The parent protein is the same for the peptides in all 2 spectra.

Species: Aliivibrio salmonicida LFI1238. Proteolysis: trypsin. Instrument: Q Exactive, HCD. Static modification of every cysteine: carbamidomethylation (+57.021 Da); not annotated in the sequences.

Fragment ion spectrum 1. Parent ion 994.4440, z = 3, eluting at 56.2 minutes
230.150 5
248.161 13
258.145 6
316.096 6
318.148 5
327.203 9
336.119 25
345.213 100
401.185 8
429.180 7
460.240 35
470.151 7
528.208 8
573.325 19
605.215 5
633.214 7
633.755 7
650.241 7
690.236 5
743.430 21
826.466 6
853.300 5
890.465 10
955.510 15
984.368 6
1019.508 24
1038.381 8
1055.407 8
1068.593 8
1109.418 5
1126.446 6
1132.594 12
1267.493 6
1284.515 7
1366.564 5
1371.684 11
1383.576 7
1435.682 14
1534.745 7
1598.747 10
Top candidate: AGEDNYGYNAATGVYGDMIEM(ox)GILDPTK [firm, 99%]
Fragment assignments: 230.150 (y2-H2O); 248.161 (y2); 258.145 (internal TGV); 318.148 (internal M(ox)GI); 327.203 (y3-H2O); 336.119 (internal YGD); 345.213 (y3); 460.240 (y4); 470.151 (b5-NH3); 573.325 (y5); 633.214 (b6-NH3); 650.241 (b6); 690.236 (b7-NH3); 743.430 (y7); 826.466 (y8-CH4SO); 853.300 (b8-NH3); 890.465 (y8); 955.510 (y9-CH4SO); 984.368 (b9); 1019.508 (y9); 1038.381 (b10-NH3); 1055.407 (b10); 1068.593 (y10-CH4SO); 1109.418 (b11-NH3); 1126.446 (b11); 1132.594 (y10); 1267.493 (b13-NH3); 1284.515 (b13); 1366.564 (b14-NH3); 1371.684 (y13-CH4SO); 1383.576 (b14); 1435.682 (y13); 1534.745 (y14-CH4SO); 1598.747 (y14)

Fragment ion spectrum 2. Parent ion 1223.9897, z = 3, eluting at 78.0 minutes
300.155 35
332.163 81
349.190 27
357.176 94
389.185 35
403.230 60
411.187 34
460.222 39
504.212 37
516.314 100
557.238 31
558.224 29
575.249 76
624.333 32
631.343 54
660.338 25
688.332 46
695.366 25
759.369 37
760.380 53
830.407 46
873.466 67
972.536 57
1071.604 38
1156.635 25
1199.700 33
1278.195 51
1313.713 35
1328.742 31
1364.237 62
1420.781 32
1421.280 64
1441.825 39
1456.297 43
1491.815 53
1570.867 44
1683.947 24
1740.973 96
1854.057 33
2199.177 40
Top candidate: AM(ox)LQDIAALTAGSVISEEIGLELEKVVLEDLGQAK [firm, 99%]
Fragment assignments: 300.155 (internal DIA); 332.163 (b3); 357.176 (internal LQD); 389.185 (internal M(ox)LQ); 403.230 (y4); 460.222 (b4); 504.212 (internal M(ox)LQD); 516.314 (y5); 557.238 (b5-H2O); 558.224 (b5-NH3); 575.249 (b5); 624.333 (b6-CH4SO); 631.343 (y6); 660.338 (a6); 688.332 (b6); 759.369 (b7); 760.380 (y7); 830.407 (b8); 873.466 (y8); 972.536 (y9); 1071.604 (y10); 1156.635 (y21++); 1199.700 (y11); 1278.195 (y24++); 1313.713 (y25++); 1328.742 (y12); 1364.237 (y26++); 1420.781 (y27++); 1421.280 (y27++ isotope); 1441.825 (y13); 1456.297 (y28++); 1491.815 (y29++); 1570.867 (y14); 1683.947 (y15); 1740.973 (y16); 1854.057 (y17); 2199.177 (y20)

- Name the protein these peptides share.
  Chaperonin GroEL (groL1, B6ENX0).

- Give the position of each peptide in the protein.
  AMLQDIAALTAGSVISEEIGLELEKVVLEDLGQAK (287-321), AGEDNYGYNAATGVYGDMIEMGILDPTK (471-498).

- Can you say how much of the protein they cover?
  That is 63 of 545 residues, so 12%.